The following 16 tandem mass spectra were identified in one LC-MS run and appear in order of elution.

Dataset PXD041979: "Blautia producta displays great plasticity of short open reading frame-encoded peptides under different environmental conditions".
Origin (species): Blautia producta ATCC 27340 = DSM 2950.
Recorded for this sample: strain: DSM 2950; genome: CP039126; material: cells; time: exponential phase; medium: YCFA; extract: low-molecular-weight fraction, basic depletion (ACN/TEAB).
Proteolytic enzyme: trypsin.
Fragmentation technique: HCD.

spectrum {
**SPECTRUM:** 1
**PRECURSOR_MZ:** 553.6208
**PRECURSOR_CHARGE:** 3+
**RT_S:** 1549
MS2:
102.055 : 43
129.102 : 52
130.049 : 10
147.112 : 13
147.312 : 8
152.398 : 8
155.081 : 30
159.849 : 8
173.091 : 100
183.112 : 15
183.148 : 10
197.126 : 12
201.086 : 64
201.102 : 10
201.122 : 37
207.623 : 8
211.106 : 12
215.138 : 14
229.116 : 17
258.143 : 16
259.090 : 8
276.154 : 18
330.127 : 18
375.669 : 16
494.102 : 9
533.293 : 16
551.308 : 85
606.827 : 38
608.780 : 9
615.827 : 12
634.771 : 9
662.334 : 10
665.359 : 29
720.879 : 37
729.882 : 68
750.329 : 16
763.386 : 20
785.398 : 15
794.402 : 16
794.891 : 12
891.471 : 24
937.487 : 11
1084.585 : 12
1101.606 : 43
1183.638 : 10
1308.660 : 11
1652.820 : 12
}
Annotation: 102.055 Imm-E, 129.102 y_1-H2O, 147.112 y_1, 173.091 a_2, 201.086 b_2, 201.122 internal EV-CO, 211.106 internal EV-H2O, 229.116 internal EV, 258.143 y_2-H2O, 259.090 internal EE, 276.154 y_2, 330.127 b_3, 533.293 y_4, 551.308 y_9++, 606.827 y_10-H2O++, 615.827 y_10++, 662.334 y_5, 665.359 y_11++, 720.879 y_12-H2O++, 729.882 y_12++, 763.386 y_6, 785.398 y_13-H2O++, 794.402 y_13++, 891.471 y_7, 1084.585 y_9-NH3, 1101.606 y_9
Match: AEEVEPLKTEKEEK
Certainty: 99%
Modifications: none; Monoisotopic mass: 1657.8410 Da; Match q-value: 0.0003; Taxon: Blautia producta

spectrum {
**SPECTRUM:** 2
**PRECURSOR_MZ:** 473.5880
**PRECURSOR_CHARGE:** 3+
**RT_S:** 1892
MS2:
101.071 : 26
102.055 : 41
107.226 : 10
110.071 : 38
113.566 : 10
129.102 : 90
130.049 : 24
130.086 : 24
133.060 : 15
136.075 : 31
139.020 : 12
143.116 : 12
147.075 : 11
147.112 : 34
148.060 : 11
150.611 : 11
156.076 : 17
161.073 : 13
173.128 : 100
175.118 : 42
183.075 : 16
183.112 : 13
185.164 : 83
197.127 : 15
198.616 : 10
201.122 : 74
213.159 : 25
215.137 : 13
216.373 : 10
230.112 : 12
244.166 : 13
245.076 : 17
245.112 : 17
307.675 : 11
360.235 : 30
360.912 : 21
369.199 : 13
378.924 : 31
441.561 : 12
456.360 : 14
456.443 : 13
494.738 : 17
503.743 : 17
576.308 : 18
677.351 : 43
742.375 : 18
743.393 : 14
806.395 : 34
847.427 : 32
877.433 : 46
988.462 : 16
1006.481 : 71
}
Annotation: 102.055 Imm-E, 175.118 y_1, 185.164 a_2, 213.159 b_2, 360.235 y_3, 494.738 y_9-H2O++, 503.743 y_9++, 576.308 y_5, 677.351 y_6, 806.395 y_7, 877.433 y_8, 988.462 y_9-H2O, 1006.481 y_9
Match: IVTVEAETTDGKR
Certainty: 99%
Modifications: none; Monoisotopic mass: 1417.7413 Da; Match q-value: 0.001; Taxon: Blautia producta

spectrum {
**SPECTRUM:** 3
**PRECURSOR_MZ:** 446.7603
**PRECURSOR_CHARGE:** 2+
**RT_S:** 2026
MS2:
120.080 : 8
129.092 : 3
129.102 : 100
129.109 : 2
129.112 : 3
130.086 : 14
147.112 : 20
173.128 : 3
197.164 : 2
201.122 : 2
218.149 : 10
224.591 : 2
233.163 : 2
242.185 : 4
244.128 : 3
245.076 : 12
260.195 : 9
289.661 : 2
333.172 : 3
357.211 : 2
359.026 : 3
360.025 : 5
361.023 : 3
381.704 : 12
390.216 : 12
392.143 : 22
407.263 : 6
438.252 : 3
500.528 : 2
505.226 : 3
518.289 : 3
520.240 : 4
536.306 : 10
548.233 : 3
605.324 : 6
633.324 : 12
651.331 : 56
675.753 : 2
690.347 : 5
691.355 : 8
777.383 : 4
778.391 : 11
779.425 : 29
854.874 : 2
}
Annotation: 120.080 Imm-F, 129.102 y_1-H2O, 130.086 y_1-NH3, 147.112 y_1, 242.185 b_2, 244.128 internal KD, 245.076 internal DE, 260.195 y_2, 357.211 b_3, 381.704 y_6-NH3++, 390.216 y_6++, 392.143 internal DEF, 407.263 y_3, 505.226 internal DEFI, 518.289 y_4-H2O, 520.240 internal KDEF, 536.306 y_4, 605.324 a_5, 633.324 b_5, 651.331 y_5, 779.425 y_6
Match: LKDEFIK
Certainty: 99%
Modifications: none; Monoisotopic mass: 891.5066 Da; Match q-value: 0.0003; Taxon: Blautia producta

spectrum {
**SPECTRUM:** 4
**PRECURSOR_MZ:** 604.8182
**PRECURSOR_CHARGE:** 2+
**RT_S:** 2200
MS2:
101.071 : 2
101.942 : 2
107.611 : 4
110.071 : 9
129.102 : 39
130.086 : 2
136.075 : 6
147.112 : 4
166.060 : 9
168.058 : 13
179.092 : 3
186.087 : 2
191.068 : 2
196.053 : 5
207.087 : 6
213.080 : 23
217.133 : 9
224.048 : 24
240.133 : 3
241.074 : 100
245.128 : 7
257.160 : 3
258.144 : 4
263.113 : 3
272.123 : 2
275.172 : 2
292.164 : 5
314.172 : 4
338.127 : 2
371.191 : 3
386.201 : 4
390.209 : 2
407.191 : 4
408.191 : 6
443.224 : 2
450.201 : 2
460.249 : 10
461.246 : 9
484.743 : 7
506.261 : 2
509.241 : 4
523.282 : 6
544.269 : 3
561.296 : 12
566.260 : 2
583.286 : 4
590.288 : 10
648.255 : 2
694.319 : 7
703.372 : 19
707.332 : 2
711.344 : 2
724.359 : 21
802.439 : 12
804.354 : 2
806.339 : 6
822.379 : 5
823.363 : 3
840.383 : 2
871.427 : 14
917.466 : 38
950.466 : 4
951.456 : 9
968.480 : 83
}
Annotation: 136.075 Imm-Y, 292.164 b_2, 390.209 y_4, 407.191 b_3, 461.246 y_5, 506.261 b_4, 523.282 y_10++, 590.288 y_6, 703.372 y_7, 802.439 y_8, 917.466 y_9
Match: YKDVLEATGGR
Certainty: 99%
Modifications: none; Monoisotopic mass: 1207.6197 Da; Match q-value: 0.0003; Taxon: Blautia producta

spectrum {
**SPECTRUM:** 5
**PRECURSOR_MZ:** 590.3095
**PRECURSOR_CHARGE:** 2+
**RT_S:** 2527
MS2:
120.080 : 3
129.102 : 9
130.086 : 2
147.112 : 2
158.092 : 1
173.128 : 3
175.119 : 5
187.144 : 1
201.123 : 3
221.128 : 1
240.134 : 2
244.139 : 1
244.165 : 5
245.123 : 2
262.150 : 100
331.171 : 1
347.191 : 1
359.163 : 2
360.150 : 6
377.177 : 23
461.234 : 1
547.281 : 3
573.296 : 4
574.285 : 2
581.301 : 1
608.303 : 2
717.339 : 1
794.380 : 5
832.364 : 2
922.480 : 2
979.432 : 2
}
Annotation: 120.080 Imm-F, 129.102 y_1-H2O, 130.086 y_1-NH3, 147.112 y_1, 240.134 b_3-H2O, 347.191 y_3, 461.234 y_4, 581.301 parent-H2O++, 608.303 y_5, 794.380 y_6, 922.480 y_7
Match: GTVKWFNAEK
Certainty: 90%
Modifications: none; Monoisotopic mass: 1178.6084 Da; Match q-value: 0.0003; Taxon: Blautia producta

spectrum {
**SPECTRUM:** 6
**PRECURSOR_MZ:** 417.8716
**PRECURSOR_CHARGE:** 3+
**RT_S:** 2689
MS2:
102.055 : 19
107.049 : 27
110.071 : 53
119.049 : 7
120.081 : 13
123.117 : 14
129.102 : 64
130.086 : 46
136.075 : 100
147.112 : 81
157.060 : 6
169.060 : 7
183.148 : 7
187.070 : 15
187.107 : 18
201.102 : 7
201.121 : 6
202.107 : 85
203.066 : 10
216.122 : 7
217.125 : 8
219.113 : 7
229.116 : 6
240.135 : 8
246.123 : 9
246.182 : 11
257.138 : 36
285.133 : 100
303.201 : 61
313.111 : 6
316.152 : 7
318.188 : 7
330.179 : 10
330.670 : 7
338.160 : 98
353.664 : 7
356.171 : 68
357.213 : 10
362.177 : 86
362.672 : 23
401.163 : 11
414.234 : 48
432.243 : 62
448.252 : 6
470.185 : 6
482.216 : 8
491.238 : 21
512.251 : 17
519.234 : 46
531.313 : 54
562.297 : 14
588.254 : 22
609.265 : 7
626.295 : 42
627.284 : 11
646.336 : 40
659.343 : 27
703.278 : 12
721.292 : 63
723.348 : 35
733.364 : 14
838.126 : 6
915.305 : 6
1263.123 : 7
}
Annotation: 102.055 Imm-E, 110.071 Imm-H, 120.081 Imm-F, 129.102 y_1-H2O, 130.086 y_1-NH3, 136.075 Imm-Y, 147.112 y_1, 169.060 internal EG-H2O, 187.070 internal EG, 201.121 internal VE-CO, 203.066 internal SD, 219.113 internal FA, 229.116 internal VE, 246.182 y_2, 257.138 a_2, 285.133 b_2, 303.201 y_3, 338.160 b_3-H2O, 356.171 b_3, 401.163 internal DVEG, 414.234 y_4-H2O, 432.243 y_4, 491.238 a_4, 519.234 b_4, 531.313 y_5, 588.254 b_5-H2O, 646.336 y_6, 703.278 b_6-H2O, 721.292 b_6, 733.364 y_7
Match: HFAYSDVEGVK
Certainty: 99%
Modifications: none; Monoisotopic mass: 1250.5932 Da; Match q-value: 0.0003; Taxon: Blautia producta

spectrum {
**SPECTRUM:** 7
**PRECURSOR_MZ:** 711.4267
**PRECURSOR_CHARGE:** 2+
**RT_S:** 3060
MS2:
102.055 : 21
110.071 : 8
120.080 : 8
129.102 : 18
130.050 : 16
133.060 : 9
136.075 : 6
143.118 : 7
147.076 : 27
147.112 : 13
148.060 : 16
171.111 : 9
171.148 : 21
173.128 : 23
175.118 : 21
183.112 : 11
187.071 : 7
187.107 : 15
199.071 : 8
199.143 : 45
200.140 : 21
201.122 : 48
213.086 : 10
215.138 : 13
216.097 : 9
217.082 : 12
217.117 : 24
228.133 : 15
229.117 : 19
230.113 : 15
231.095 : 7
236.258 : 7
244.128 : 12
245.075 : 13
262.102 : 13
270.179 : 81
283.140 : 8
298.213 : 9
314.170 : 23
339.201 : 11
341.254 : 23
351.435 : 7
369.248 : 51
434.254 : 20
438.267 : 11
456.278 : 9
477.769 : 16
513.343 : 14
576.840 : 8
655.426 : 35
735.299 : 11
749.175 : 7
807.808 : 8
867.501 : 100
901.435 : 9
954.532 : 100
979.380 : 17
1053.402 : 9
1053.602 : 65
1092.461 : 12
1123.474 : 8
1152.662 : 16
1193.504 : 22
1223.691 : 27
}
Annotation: 143.118 internal VA-CO, 171.111 internal VA, 171.148 a_2, 175.118 y_1, 187.071 internal DA, 187.107 internal VS, 199.143 b_2, 213.086 internal PD, 270.179 b_3, 341.254 a_4, 369.248 b_4, 434.254 y_8++, 477.769 y_9++, 513.343 y_4, 576.840 y_11++, 655.426 y_6, 867.501 y_8, 954.532 y_9, 1053.602 y_10, 1152.662 y_11, 1223.691 y_12
Match: VVAVVSPDAAPIKR
Certainty: 99%
Modifications: none; Monoisotopic mass: 1420.8402 Da; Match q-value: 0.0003; Taxon: Blautia producta

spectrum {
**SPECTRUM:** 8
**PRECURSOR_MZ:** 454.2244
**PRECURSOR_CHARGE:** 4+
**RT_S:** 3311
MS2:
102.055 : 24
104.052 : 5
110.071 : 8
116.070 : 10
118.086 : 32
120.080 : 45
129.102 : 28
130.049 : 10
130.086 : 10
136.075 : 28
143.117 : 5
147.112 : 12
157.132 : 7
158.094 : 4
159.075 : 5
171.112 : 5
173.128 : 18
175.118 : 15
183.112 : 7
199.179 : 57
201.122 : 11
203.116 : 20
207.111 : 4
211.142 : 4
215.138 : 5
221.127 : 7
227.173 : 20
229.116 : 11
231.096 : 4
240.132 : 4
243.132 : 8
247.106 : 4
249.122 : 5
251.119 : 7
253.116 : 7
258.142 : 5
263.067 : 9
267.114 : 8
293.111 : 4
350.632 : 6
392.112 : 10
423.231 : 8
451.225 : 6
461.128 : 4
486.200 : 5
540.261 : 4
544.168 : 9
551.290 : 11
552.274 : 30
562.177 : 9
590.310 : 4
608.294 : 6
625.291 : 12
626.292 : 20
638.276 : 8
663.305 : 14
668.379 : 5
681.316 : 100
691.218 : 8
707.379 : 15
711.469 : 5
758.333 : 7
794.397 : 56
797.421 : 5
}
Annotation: 102.055 a_1, 110.071 Imm-H, 120.080 Imm-F, 129.102 y_1-H2O, 130.086 y_1-NH3, 136.075 Imm-Y, 147.112 y_1, 293.111 b_2, 668.379 y_6, 797.421 y_7
Match: EYAIEYTFEAAHNKK
Certainty: 90%
Modifications: none; Monoisotopic mass: 1812.8683 Da; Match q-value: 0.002; Taxon: Blautia producta

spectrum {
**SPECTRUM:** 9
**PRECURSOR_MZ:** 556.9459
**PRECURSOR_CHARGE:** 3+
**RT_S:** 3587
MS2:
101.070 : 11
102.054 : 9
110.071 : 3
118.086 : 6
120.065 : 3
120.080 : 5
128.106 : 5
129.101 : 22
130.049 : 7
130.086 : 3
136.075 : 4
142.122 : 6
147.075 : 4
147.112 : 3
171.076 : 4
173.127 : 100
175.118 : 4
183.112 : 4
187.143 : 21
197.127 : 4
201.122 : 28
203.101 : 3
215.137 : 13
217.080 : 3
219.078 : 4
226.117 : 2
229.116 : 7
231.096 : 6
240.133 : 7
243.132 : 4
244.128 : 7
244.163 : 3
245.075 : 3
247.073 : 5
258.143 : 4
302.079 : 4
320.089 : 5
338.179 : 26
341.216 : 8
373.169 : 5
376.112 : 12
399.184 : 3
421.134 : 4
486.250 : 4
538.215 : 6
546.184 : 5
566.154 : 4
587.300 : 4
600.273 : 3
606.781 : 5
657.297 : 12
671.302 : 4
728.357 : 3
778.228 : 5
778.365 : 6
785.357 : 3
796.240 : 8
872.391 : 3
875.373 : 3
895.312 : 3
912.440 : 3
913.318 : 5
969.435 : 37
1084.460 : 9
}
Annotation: 101.070 Imm-Q, 102.054 Imm-E, 120.080 Imm-F, 136.075 Imm-Y, 175.118 y_1, 187.143 a_2, 197.127 b_2-H2O, 215.137 b_2, 338.179 y_2, 373.169 internal EKD, 486.250 internal IEKD, 600.273 y_4, 606.781 y_10++, 657.297 y_5, 671.302 y_11++, 778.365 y_13++, 785.357 y_6, 872.391 y_7, 969.435 y_8, 1084.460 y_9
Match: ITIEKDPSQGFDYR
Certainty: 99%
Modifications: none; Monoisotopic mass: 1667.8155 Da; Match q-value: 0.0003; Taxon: Blautia producta

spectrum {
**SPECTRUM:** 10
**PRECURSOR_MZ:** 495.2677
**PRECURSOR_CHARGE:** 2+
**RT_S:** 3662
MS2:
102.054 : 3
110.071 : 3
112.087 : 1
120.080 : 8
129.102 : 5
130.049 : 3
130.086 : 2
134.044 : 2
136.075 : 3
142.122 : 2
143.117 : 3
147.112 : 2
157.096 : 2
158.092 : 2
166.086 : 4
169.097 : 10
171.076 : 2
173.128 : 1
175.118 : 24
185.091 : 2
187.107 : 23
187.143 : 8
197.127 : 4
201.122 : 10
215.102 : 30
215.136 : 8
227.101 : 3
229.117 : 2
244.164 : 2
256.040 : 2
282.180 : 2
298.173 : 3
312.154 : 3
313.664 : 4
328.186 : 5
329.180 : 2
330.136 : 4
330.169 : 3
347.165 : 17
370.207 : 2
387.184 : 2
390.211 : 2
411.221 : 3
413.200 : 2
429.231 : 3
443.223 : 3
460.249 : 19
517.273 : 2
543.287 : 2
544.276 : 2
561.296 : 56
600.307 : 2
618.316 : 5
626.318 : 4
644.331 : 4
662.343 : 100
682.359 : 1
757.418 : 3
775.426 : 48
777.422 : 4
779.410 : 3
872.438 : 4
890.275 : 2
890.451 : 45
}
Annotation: 112.087 Imm-R-NH3, 158.092 y_1-NH3, 175.118 y_1, 187.107 a_2, 187.143 internal IT-CO, 197.127 internal IT-H2O, 201.122 internal DI-CO, 215.102 b_2, 215.136 internal IT, 229.117 internal DI, 328.186 b_3, 330.136 y_3-NH3, 347.165 y_3, 387.184 internal TLGD, 411.221 b_4-H2O, 429.231 b_4, 443.223 y_4-NH3, 460.249 y_4, 543.287 y_5-H2O, 561.296 y_5, 644.331 y_6-H2O, 662.343 y_6, 757.418 y_7-H2O, 775.426 y_7, 872.438 y_8-H2O, 890.451 y_8
Match: VDITTLGDR
Certainty: 99%
Modifications: none; Monoisotopic mass: 988.5189 Da; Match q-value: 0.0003; Taxon: Blautia producta

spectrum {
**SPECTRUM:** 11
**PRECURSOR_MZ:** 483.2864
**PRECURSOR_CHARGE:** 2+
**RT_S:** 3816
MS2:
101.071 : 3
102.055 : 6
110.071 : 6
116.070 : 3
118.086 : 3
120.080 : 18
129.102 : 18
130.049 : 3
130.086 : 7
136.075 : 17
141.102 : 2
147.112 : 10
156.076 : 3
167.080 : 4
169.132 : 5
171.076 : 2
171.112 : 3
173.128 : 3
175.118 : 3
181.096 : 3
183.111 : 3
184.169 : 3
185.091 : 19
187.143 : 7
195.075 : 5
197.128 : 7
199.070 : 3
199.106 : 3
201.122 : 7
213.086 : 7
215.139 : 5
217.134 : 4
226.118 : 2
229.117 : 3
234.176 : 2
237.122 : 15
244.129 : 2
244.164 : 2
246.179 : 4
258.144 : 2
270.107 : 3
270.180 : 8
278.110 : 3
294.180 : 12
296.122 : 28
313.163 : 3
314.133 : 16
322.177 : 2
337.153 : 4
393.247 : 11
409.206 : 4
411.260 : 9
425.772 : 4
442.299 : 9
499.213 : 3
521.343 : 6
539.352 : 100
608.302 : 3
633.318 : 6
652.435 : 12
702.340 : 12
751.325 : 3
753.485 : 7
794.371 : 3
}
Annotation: 129.102 y_1-H2O, 130.086 y_1-NH3, 147.112 y_1, 169.132 internal PV-CO, 171.112 internal PT-CO, 181.096 internal PT-H2O, 185.091 a_2, 187.143 internal TI-CO, 195.075 b_2-H2O, 197.128 internal PV, 199.106 internal PT, 213.086 b_2, 215.139 internal TI, 246.179 y_2, 270.180 y_5++, 294.180 internal PPV, 296.122 b_3-H2O, 314.133 b_3, 393.247 internal PPVV, 409.206 b_4-H2O, 425.772 y_8++, 442.299 y_4, 539.352 y_5, 652.435 y_6, 753.485 y_7
Match: DPTIPPVVK
Certainty: 99%
Modifications: none; Monoisotopic mass: 964.5593 Da; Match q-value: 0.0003; Taxon: Blautia producta

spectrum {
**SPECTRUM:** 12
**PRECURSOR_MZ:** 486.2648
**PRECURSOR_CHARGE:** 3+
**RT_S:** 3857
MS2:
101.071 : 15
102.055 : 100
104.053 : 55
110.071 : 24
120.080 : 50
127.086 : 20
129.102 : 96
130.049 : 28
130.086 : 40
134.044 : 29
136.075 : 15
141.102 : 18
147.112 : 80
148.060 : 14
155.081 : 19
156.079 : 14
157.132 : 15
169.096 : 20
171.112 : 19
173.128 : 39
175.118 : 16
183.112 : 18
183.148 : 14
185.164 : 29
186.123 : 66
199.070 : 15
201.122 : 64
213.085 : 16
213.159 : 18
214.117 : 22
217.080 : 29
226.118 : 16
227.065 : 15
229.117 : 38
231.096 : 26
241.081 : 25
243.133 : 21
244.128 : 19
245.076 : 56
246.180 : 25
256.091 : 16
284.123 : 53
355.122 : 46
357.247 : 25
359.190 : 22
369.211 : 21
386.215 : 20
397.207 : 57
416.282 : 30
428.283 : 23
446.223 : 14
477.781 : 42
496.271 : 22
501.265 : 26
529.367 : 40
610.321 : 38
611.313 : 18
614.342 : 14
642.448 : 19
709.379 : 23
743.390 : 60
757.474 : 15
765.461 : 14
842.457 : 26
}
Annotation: 110.071 Imm-H, 120.080 Imm-F, 129.102 y_1-H2O, 130.086 y_1-NH3, 147.112 y_1, 171.112 b_2, 357.247 y_3, 428.283 y_4, 765.461 y_7
Match: LGTDTGFSHIAPLK
Certainty: 90%
Modifications: none; Monoisotopic mass: 1455.7722 Da; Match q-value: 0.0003; Taxon: Blautia producta
Further peaks fit a co-eluting peptide: QSDILAVVK/2 at m/z 486.79, with 246.180 y_2, 416.282 y_4, 529.367 y_5, 642.448 y_6, 757.474 y_7

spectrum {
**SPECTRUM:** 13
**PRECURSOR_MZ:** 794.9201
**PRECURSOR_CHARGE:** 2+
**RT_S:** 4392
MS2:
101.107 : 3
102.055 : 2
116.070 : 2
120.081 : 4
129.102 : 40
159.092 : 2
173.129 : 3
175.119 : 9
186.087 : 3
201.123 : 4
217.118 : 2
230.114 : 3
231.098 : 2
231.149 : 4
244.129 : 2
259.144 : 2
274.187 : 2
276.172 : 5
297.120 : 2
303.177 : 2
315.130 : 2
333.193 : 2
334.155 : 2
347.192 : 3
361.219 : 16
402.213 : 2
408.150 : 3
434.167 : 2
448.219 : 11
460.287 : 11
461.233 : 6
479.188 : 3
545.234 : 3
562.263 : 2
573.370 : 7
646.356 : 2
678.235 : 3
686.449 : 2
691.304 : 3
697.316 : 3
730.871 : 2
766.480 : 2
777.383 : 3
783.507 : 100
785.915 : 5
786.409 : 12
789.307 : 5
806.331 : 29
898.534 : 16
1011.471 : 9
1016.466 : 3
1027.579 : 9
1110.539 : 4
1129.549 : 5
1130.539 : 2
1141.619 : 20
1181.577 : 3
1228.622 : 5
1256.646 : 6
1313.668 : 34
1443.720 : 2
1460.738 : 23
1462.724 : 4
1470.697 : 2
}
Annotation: 101.107 a_1, 102.055 Imm-E, 120.081 Imm-F, 175.119 y_1, 259.144 b_2-NH3, 274.187 y_2, 276.172 b_2, 333.193 b_3, 361.219 y_3, 434.167 internal FGDN, 448.219 b_4, 460.287 y_4, 545.234 b_5-NH3, 562.263 b_5, 573.370 y_5, 686.449 y_6, 691.304 b_6, 730.871 y_13++, 766.480 y_7-NH3, 783.507 y_7, 785.915 parent-H2O++, 786.409 parent-NH3++, 789.307 b_7-NH3, 806.331 b_7, 898.534 y_8, 1016.466 b_9, 1027.579 y_9, 1129.549 b_10, 1141.619 y_10, 1228.622 b_11, 1256.646 y_11, 1313.668 y_12, 1443.720 y_13-NH3, 1460.738 y_13
Match: KFGDNEDPLLVSVR
Certainty: 99%
Modifications: none; Monoisotopic mass: 1587.8257 Da; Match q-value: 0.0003; Taxon: Blautia producta

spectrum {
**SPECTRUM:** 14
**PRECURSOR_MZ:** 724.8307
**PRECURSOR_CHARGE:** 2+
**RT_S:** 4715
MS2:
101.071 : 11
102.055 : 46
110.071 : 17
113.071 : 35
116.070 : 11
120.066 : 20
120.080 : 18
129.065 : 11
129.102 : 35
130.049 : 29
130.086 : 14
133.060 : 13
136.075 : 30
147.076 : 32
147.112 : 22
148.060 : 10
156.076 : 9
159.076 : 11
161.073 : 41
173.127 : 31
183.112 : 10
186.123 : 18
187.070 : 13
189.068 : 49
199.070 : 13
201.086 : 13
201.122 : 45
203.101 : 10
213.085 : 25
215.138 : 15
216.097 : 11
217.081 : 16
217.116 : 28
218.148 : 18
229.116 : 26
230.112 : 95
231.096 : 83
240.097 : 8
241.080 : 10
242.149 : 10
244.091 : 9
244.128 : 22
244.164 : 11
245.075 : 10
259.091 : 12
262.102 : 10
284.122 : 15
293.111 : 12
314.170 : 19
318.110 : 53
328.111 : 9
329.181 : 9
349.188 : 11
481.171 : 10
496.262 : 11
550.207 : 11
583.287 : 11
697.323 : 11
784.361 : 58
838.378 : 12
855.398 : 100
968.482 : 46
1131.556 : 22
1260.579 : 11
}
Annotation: 102.055 Imm-E, 120.080 Imm-F, 129.102 y_1-H2O, 130.086 y_1-NH3, 136.075 Imm-Y, 147.112 y_1, 159.076 internal AS, 161.073 a_2, 189.068 b_2, 201.122 y_2-NH3, 218.148 y_2, 293.111 internal EY, 318.110 b_3, 349.188 y_3, 481.171 b_4, 583.287 y_5, 697.323 y_6, 784.361 y_7, 838.378 y_8-NH3, 855.398 y_8, 968.482 y_9, 1260.579 y_11
Match: GMEYLASNSFMAK
Certainty: 99%
Modifications: none; Monoisotopic mass: 1447.6476 Da; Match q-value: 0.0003; Taxon: Blautia producta

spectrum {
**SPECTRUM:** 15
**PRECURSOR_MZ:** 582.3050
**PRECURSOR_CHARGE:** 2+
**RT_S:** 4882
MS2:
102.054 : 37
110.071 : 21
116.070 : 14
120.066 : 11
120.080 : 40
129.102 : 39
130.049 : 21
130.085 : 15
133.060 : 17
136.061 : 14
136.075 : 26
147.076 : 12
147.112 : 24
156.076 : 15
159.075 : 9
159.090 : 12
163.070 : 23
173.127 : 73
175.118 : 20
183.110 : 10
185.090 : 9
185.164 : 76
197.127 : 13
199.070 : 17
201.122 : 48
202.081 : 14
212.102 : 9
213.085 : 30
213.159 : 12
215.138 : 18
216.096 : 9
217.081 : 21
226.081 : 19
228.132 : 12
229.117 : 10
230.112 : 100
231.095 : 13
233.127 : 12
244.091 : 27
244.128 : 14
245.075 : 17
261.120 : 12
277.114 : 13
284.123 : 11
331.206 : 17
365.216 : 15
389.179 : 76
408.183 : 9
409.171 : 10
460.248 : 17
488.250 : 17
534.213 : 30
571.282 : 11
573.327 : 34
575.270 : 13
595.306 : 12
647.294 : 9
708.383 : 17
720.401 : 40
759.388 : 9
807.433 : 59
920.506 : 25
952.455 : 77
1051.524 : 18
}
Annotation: 102.054 a_1, 120.080 Imm-F, 175.118 y_1, 216.096 a_2, 226.081 b_2-H2O, 244.091 b_2, 331.206 y_3, 460.248 y_4, 573.327 y_5, 720.401 y_6, 807.433 y_7, 920.506 y_8
Match: ENLSFLEGVR
Certainty: 99%
Modifications: none; Monoisotopic mass: 1162.5982 Da; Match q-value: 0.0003; Taxon: Blautia producta

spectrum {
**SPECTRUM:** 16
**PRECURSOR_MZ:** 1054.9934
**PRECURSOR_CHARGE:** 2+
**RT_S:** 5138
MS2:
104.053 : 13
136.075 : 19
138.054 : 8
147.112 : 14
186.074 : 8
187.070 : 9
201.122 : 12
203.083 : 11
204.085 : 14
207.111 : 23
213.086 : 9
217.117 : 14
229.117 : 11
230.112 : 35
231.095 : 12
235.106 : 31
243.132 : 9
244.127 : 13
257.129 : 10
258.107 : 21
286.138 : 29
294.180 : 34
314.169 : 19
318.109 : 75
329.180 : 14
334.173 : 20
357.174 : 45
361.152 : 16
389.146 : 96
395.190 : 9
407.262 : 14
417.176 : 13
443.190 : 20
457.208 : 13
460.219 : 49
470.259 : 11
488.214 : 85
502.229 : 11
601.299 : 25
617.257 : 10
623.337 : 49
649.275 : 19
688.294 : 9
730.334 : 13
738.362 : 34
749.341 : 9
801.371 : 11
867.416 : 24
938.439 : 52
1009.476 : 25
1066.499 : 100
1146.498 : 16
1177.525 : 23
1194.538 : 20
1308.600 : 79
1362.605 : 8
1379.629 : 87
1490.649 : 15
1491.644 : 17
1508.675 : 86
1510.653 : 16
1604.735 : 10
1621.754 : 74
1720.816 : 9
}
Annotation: 104.053 Imm-M, 147.112 y_1, 187.070 internal AD, 203.083 b_2, 243.132 internal IE, 258.107 internal ADA, 286.138 internal DAV, 294.180 y_2, 314.169 internal IEA, 318.109 b_3, 357.174 internal ADAV, 361.152 a_4, 389.146 b_4, 407.262 y_3, 460.219 a_5, 488.214 b_5, 601.299 b_6, 623.337 y_5, 730.334 b_7, 738.362 y_6, 801.371 b_8, 938.439 y_8, 1009.476 y_9, 1066.499 y_10, 1177.525 y_11-NH3, 1308.600 y_12, 1362.605 y_13-NH3, 1379.629 y_13, 1490.649 y_14-H2O, 1491.644 y_14-NH3, 1508.675 y_14, 1604.735 y_15-NH3, 1621.754 y_15, 1720.816 y_16
Match: MADAVIEANQGAAEDSEIFK
Certainty: 99%
Modifications: none; Monoisotopic mass: 2107.9732 Da; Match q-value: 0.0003; Taxon: Blautia producta